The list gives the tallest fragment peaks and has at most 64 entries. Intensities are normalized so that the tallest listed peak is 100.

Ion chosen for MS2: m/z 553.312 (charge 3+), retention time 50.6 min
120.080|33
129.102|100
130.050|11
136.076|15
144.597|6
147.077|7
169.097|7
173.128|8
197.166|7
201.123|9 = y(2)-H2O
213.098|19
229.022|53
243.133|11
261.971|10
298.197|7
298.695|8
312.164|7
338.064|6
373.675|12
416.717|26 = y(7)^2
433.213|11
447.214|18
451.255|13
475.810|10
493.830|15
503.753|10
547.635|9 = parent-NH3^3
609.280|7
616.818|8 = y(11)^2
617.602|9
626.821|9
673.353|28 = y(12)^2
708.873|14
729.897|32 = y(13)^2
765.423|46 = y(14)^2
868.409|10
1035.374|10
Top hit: KALLTLADGRRDESL (very likely, 90%)
Mods: none
Monoisotopic mass: 1656.9159 Da
Intensity explained: 25%
Bond coverage: 5 of 14
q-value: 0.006
Taxon: Homo sapiens
Measured neutral mass: 1656.914 Da
Residues the ladder does not order: T5-D8, G9-L15

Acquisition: The biological material was derived from Homo sapiens. Experimental condition: material: frontal cortex; clinical group: Alzheimer's disease. Digestion was done with Lys-N. Spectra were acquired by HCD fragmentation; the instrument was Orbitrap Eclipse.